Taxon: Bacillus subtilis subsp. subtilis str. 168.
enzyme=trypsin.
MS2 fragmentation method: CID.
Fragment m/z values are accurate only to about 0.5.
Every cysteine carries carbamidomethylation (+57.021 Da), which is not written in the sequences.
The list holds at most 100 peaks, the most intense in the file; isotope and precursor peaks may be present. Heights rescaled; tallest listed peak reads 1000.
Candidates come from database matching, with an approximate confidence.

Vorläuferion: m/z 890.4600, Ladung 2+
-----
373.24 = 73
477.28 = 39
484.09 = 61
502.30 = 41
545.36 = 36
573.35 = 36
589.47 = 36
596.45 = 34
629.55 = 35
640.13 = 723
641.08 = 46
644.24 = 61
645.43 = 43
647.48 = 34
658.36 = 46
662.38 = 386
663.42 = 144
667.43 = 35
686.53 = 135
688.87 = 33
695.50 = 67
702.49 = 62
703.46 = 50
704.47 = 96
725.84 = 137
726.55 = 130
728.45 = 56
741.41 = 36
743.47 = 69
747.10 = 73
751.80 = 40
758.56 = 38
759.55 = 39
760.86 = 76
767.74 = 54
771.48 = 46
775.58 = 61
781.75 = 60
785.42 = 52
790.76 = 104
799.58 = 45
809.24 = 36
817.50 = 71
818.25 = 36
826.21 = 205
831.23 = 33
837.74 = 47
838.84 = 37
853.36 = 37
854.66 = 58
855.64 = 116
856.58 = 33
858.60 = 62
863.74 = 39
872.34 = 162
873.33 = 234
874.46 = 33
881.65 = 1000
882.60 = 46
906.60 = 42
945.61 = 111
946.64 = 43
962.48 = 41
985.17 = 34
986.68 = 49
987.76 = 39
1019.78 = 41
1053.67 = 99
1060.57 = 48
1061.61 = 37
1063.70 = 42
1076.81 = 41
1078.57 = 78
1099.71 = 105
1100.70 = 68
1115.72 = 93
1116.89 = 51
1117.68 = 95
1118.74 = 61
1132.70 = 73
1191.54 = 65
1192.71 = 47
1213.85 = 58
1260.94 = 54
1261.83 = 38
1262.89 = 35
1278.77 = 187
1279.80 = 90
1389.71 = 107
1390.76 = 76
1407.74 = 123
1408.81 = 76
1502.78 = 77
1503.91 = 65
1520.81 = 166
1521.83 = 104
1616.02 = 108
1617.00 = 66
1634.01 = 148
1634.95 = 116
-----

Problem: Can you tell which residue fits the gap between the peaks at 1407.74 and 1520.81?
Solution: The match is leucine or isoleucine (L/I): gap 113.07, residue mass 113.08.

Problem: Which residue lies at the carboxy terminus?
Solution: Residue: lysine (K).

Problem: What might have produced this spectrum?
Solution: EAEGDYGLSRLSELIK - high

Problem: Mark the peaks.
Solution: 589.47 is y5+, 702.49 is y6+, 858.60 is y7+, 945.61 is y8+, 1115.72 is y10+, 725.84 is y13++, 790.76 is y14++, 826.21 is y15++, 502.30 is b5+, 1078.57 is b10+, 1407.74 is b13+, 1520.81 is b14+, 1060.57 is b10-H2O+, 1389.71 is b13-H2O+, 1502.78 is b14-H2O+, 1616.02 is b15-H2O+, 640.13 is y11++ or b12++, 704.47 is b13++ or b7-H2O+, 1278.77 is y11+ or b12+, 1634.01 is b15+ or y15-NH3+, 881.65 is p-H2O++, 946.64 is y8+ 13C, 1116.89 is y10+ 13C, 1408.81 is b13+ 13C, 1521.83 is b14+ 13C

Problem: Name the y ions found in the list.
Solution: y5, y6, y7, y8, y10, y13, y14 and y15.

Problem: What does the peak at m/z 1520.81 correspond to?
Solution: It is b14+ at m/z 1520.81: the first 14 residues (EAEGDYGLSRLSEL), charge 1+.

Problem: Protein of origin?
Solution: Putative pre-16S rRNA nuclease (yrrK, O34634), residues 35 to 50.

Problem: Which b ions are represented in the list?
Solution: b5, b10, b13 and b14.